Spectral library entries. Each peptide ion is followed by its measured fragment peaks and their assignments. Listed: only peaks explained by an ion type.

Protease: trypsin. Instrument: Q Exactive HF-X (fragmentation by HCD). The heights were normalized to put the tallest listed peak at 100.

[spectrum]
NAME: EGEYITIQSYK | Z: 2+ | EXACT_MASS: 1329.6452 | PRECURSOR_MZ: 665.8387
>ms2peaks
102.06/17 (a1)
129.10/14 (y1-H2O)
130.09/6 (y1-NH3)
136.08/82 (Imm-Y)
147.11/16 (y1)
159.08/4 (a2)
169.06/17 (b2-H2O)
187.07/13 (b2)
187.15/4 (internal-IT-CO)
197.13/4 (internal-IT-H2O)
215.14/10 (internal-IT)
216.10/4 (internal-QS)
242.15/4 (internal-IQ)
293.12/7 (internal-EY)
298.11/24 (b3-H2O)
310.18/7 (y2)
316.12/25 (b3)
343.20/4 (internal-TIQ)
350.14/5 (internal-GEY)
397.21/21 (y3)
451.19/5 (a4)
461.17/22 (b4-H2O)
479.18/6 (b4)
507.26/6 (y4-H2O)
508.24/9 (y4-NH3)
525.27/21 (y4)
638.36/20 (y5)
675.30/6 (b6-H2O)
739.41/100 (y6)
852.49/43 (y7)
1015.56/25 (y8)
Match confidence: high

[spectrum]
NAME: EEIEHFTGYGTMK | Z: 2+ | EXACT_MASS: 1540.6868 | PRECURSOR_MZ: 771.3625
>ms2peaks
104.05/19 (Imm-M)
110.07/22 (Imm-H)
129.10/38 (y1-H2O)
130.09/16 (y1-NH3)
136.08/16 (Imm-Y)
147.11/42 (y1)
231.10/12 (a2)
241.08/12 (b2-H2O)
259.10/53 (b2)
278.16/26 (y2)
354.17/12 (b3-H2O)
372.18/13 (b3)
436.23/13 (y4)
521.25/36 (y9 2+)
585.77/12 (y10 2+)
610.29/11 (a5)
620.28/13 (b5-H2O)
638.29/23 (b5)
642.32/26 (y11 2+)
656.32/23 (y6)
757.36/39 (y7)
762.36/100 (parent-H2O 2+)
785.36/13 (b6)
904.44/56 (y8)
1041.50/41 (y9)
1170.54/19 (y10)
1246.56/10 (b11-H2O)
Match confidence: high

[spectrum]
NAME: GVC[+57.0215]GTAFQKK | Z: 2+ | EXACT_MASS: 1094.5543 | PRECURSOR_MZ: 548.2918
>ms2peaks
101.07/17 (Imm-Q)
129.10/100 (a2)
130.09/10 (y1-NH3)
133.05/48 (Imm-C(cam))
147.11/27 (y1)
157.10/17 (b2)
275.21/8 (y2)
317.13/9 (b3)
461.24/17 (y8-H2O 2+)
461.74/12 (y8-NH3 2+)
470.25/69 (y8 2+)
550.34/8 (y4)
621.38/10 (y5)
779.45/35 (y7)
922.46/5 (y8-NH3)
939.48/34 (y8)
Match confidence: high